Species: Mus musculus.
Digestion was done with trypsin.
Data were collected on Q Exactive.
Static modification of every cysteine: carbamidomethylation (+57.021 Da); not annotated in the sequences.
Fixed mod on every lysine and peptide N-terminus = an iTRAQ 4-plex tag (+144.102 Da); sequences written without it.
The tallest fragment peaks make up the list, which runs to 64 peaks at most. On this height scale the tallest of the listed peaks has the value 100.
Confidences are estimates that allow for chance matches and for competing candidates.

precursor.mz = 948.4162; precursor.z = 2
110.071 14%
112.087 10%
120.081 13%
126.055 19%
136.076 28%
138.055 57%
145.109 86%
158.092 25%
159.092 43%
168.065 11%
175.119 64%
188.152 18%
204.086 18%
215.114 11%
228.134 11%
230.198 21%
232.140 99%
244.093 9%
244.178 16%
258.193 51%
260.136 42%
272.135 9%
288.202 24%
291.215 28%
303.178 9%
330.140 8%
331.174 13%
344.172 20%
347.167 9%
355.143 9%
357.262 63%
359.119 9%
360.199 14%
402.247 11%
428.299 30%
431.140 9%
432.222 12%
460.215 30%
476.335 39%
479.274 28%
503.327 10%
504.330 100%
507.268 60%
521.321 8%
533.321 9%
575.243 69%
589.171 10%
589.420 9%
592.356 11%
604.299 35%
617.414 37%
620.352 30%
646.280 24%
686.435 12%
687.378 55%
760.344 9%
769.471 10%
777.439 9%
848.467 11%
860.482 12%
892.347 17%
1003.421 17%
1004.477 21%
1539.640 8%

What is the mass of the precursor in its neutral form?
1894.818 Da, where the mass equals 2 times (m/z − 1.00728).

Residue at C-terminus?
Arginine (R)

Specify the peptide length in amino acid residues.
Length: 17 residues.

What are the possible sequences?
DAEDAMDAMDGAVLDGR, 99%

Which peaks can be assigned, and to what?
{"112.087": "immonium R-NH3", "145.109": "whole tag", "158.092": "y1-NH3", "175.119": "y1", "215.114": "y2-NH3", "228.134": "internal GAV", "232.140": "y2", "244.093": "internal DGA", "260.136": "b1", "303.178": "a2", "330.140": "y3-NH3", "331.174": "b2", "347.167": "y3", "432.222": "a3", "460.215": "b3", "575.243": "b4", "646.280": "b5", "687.378": "y7", "892.347": "b7", "1004.477": "y10"}